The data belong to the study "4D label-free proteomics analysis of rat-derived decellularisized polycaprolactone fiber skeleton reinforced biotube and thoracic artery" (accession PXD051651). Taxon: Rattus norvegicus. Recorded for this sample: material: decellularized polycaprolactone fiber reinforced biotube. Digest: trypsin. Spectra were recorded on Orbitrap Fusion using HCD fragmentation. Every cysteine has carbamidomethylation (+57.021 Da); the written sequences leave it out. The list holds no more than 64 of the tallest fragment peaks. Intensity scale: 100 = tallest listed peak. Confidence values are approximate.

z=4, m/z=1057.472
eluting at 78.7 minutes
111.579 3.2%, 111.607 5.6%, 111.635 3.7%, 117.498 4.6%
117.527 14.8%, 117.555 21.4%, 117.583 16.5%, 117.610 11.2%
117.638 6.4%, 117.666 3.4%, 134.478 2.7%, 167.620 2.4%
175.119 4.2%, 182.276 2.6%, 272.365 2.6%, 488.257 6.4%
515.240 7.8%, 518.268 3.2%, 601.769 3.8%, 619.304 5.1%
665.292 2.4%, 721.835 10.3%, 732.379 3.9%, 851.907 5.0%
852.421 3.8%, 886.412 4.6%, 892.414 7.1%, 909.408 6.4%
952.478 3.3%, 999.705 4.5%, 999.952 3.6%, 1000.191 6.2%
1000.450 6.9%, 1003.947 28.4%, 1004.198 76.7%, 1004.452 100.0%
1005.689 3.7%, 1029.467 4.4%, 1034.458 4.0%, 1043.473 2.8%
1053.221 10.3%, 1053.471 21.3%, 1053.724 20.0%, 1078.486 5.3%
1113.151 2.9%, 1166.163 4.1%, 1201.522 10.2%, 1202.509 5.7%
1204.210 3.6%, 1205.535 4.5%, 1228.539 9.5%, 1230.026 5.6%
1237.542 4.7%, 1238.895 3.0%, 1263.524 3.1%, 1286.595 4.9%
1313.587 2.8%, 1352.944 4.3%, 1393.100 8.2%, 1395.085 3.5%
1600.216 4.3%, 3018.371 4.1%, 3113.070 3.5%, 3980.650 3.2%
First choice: VDFRPSFPRPCVEDDYSSWDLTDLQGDHCIMGQQR
ID confidence: strong
Modified residues: only the fixed ones; Theoretical neutral mass: 4225.8680 Da; Backbone bonds with an ion: 15 of 34; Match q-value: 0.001; Protein match: Sortilin-related VPS10 domain containing receptor 2 (Sorcs2, D3ZW09); Residues: 644-678; Neutral mass: 4225.859 Da; Order taken from the database: V1-D2, F3-R4, P5-D14, Y16-S17, S18-D20, L21-D23, G26-D27, G32-Q34
Annotated peaks: 175.119 y1, 488.257 y4, 515.240 y8 2+, 518.268 b4, 619.304 y5, 665.292 y11 2+, 721.835 y12 2+, 732.379 y6, 851.907 b14 2+, 886.412 y15 2+, 892.414 y7, 909.408 b15 2+, 1003.947 y33 4+, 1004.198 y33 4+ isotope, 1004.452 y33 4+ 2nd isotope, 1029.467 y8, 1034.458 b17 2+, 1053.221 parent-NH3 4+, 1053.471 parent-NH3 4+ isotope, 1053.724 parent-NH3 4+ 2nd isotope, 1201.522 y10, 1205.535 y20 2+, 1228.539 b20 2+, 1393.100 b23 2+